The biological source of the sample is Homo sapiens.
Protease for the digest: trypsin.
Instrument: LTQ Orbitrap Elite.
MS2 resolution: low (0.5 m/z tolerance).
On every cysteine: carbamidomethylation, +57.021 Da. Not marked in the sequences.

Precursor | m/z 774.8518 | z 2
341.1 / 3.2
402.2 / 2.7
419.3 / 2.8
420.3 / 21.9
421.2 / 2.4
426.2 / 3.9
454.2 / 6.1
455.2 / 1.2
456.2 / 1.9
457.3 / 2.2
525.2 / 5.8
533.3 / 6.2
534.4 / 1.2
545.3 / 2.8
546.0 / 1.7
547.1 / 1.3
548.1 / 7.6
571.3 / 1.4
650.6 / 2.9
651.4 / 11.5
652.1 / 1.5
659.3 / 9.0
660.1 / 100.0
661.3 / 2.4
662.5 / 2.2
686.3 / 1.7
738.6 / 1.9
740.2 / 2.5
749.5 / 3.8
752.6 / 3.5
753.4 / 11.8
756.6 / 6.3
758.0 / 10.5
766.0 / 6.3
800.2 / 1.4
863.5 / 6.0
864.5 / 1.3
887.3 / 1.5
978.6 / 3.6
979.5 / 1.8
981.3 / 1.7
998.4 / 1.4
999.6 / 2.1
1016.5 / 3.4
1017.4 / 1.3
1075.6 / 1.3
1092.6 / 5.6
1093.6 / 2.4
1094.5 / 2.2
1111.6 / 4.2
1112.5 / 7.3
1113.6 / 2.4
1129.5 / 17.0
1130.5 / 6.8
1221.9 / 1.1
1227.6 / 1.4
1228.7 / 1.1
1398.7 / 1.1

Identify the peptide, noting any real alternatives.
{"DDPENDNSELPTAK(+4.03)": "99%"}

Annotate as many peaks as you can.
  420.3 y_4
  533.3 y_5
  662.5 y_6
  749.5 y_7
  863.5 y_8
  978.6 y_9
  1092.6 y_10
  660.1 y_12^2
  457.3 b_4
  571.3 b_5
  1016.5 b_9
  1129.5 b_10
  402.2 y_4-H2O
  998.4 b_9-H2O
  1111.6 b_10-H2O
  1112.5 b_10-NH3
  766.0 parent-H2O^2
  421.2 y_4 isotope
  534.4 y_5 isotope
  864.5 y_8 isotope
  979.5 y_9 isotope
  1017.4 b_9 isotope
  1093.6 y_10 isotope
  1113.6 b_10-NH3 isotope
  1130.5 b_10 isotope

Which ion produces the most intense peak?
The peak at m/z 660.1 is assigned to y_12^2, which represents the last 12 residues (PENDNSELPTAK), charge 2+.

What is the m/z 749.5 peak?
m/z 749.5 is labelled y_7, which refers to the last 7 residues (SELPTAK), charge 1+.

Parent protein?
Ubiquitin carboxyl-terminal hydrolase 7 (USP7, Q93009), residues 771 to 784.

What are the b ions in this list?
b4, b5, b9 and b10.